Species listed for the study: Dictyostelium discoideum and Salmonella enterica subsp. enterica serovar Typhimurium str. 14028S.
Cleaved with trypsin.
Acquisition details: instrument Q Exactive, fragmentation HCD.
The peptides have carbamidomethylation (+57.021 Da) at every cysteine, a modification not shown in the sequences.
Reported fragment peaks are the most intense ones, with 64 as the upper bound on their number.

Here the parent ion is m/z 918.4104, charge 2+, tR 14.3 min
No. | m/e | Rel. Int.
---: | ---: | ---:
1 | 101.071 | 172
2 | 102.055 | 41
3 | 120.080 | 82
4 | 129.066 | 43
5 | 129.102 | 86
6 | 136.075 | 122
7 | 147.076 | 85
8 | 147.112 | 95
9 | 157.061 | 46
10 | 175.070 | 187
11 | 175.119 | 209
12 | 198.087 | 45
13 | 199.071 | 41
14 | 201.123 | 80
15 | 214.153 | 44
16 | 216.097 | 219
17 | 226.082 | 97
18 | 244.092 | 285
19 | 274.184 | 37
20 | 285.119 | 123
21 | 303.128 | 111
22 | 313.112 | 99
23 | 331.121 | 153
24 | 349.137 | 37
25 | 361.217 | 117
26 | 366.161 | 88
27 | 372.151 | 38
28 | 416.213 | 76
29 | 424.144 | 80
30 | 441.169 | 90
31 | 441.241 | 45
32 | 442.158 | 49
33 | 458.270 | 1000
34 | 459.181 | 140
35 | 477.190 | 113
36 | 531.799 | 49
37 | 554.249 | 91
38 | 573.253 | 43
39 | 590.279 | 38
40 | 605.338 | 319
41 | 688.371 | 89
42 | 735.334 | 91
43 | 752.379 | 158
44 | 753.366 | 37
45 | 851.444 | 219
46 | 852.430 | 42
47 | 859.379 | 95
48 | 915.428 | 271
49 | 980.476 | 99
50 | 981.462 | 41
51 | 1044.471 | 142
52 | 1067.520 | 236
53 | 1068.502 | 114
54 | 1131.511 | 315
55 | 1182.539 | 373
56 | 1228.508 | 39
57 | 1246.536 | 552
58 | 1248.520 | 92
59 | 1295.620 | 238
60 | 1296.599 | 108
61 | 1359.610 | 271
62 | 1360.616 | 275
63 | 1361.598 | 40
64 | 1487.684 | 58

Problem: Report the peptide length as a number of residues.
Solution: Residues: 16.

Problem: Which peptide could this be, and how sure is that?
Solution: SSSSQLDSEYM[Oxidation]FPSVR
Estimated probability: 99%

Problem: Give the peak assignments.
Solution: 458.270 -> y4 | 1246.536 -> y10 | 1182.539 -> y10-CH4SO | 605.338 -> y5 | 1131.511 -> y9 | 244.092 -> b3-H2O | 1360.616 -> y11 M+1 | 915.428 -> y7 | 1359.610 -> y11 | 1295.620 -> y11-CH4SO | 216.097 -> internal-SQ | 175.119 -> y1 | 175.070 -> b2 | 101.071 -> Imm-Q | 752.379 -> y6 | 331.121 -> b4-H2O | 1044.471 -> y8 | 459.181 -> b5-H2O | 285.119 -> internal-SSQ-H2O | 136.075 -> Imm-Y | 361.217 -> y3 | 477.190 -> b5 | 303.128 -> internal-SSQ | 980.476 -> y8-CH4SO | 735.334 -> y12-H2O²⁺ | 688.371 -> y6-CH4SO | 147.076 -> a2 | 120.080 -> Imm-F | 416.213 -> internal-SSQL | 1487.684 -> y12 | 157.061 -> b2-H2O | 441.241 -> y4-NH3 | 198.087 -> internal-SQ-H2O | 573.253 -> b6-NH3 | 102.055 -> Imm-E | 1228.508 -> y10-H2O | 590.279 -> b6 | 274.184 -> y2 | 349.137 -> b4

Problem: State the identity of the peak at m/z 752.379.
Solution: The ion y6 accounts for m/z 752.379: the last 6 residues (MFPSVR), charge 1+.